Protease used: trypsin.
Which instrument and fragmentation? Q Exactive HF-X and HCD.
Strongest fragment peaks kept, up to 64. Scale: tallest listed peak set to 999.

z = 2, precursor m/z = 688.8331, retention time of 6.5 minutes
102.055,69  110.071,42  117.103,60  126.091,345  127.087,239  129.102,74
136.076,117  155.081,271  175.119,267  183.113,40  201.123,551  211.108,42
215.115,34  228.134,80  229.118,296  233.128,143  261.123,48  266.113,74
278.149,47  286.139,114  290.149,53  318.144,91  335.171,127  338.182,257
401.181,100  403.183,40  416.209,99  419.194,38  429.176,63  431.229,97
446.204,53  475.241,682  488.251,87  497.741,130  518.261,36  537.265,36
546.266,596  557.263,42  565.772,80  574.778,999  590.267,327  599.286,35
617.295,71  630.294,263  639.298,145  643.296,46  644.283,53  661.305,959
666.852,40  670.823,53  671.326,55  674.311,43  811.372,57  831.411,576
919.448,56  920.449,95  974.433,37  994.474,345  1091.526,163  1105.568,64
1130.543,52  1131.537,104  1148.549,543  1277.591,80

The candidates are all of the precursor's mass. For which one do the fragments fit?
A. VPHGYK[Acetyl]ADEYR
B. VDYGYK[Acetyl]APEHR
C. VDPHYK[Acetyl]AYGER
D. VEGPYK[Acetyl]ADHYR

VEGPYK[Acetyl]ADHYR, candidate D. Matched b and y ions by option: 4 for A, 3 for B, 4 for C and 16 for D.

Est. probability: 99%
Peak assignments:
- imm E, 102.06
- imm H, 110.07
- imm K(ac)-NH3, 126.09
- int GP-CO, 127.09
- imm Y, 136.08
- int GP, 155.08
- y1, 175.12
- a2, 201.12
- b2-H2O, 211.11
- b2, 229.12
- int PY-CO, 233.13
- int PY, 261.12
- b3, 286.14
- int GPY, 318.14
- y2, 338.18
- y6^2, 416.21
- int PYK[Acetyl], 431.23
- y3, 475.24
- int GPYK[Acetyl], 488.25
- y7^2, 497.74
- y8-H2O^2, 537.27
- y9-H2O^2, 565.77
- y9^2, 574.78
- y4, 590.27
- int PYK[Acetyl]AD, 617.30
- y10-H2O^2, 630.29
- y10^2, 639.30
- y5-H2O, 643.30
- y5-NH3, 644.28
- y5, 661.31
- y6, 831.41
- y7, 994.47
- y8, 1091.53
- y9-H2O, 1130.54
- y9, 1148.55
- y10, 1277.59